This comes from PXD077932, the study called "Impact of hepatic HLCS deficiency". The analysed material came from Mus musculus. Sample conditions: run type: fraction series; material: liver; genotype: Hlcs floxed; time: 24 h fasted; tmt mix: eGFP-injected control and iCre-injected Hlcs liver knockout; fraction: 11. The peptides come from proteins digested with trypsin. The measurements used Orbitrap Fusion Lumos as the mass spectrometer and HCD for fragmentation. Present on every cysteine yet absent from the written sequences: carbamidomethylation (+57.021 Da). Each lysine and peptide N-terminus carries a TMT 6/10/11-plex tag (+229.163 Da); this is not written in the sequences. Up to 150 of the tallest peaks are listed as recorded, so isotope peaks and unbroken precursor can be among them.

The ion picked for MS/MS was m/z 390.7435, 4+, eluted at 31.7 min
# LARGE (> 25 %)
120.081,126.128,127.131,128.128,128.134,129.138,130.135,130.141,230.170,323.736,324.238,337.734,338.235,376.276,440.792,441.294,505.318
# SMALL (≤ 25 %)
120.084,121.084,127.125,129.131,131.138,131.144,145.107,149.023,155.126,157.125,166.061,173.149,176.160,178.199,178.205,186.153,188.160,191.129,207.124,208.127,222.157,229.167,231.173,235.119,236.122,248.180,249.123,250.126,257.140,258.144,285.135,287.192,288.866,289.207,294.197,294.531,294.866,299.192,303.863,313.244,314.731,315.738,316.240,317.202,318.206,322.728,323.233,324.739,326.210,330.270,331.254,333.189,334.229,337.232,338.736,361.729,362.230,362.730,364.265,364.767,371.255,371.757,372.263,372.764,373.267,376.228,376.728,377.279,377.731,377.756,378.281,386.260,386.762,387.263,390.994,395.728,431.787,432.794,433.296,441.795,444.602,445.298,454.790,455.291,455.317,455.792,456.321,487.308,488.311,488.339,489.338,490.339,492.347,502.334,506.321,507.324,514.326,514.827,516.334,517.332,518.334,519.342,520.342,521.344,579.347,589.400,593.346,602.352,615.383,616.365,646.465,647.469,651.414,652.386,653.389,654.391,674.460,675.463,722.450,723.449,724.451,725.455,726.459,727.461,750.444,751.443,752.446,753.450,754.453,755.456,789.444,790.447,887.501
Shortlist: {"SKPHFEK": "almost certain"}
Mods: only the fixed ones
Precursor error: +0.6 ppm
Matched intensity: 68%
Source protein: Kynurenine--oxoglutarate transaminase 3 (Kyat3, Q71RI9)
Species: Mus musculus
Precursor neutral mass: 1558.945 Da
Ion assignments: b2++ at 337.734, imm F at 120.081, b2++ M+1 at 338.235, tag ion at 230.170, reporter at 129.138, reporter at 127.131, y2 at 505.318, reporter at 130.141, y1 at 376.276, reporter at 126.128, reporter at 130.135, reporter at 128.134, reporter at 128.128, y2 M+1 at 506.321, b4++ M+1 at 455.291, y3 at 652.386, b4++ at 454.790, y3 M+1 at 653.389, y2-H2O at 487.308, imm F M+1 at 121.084, y1 M+1 at 377.279, b3++ at 386.260, b1 at 317.202, b3++ M+1 at 386.762, tag ion M+1 at 231.173, reporter at 131.138, reporter at 129.131, internal-PH-CO at 207.124, b2++ M+2 at 338.736, y2-H2O M+1 at 488.311, internal-PH at 235.119, reporter at 127.125, a1 at 289.207, b4++ M+2 at 455.792, internal-KP at 455.317, reporter at 131.144, b2 at 674.460, b1 M+1 at 318.206, y4 at 789.444, a2 at 646.465, y3 M+2 at 654.391, b3++ M+2 at 387.263, internal-KP M+1 at 456.321, y2 M+2 at 507.324, internal-HF-CO at 257.140, b2 M+1 at 675.463, internal-PH-CO M+1 at 208.127, internal-HF at 285.135, a2 M+1 at 647.469, internal-PH M+1 at 236.122, y1 M+2 at 378.281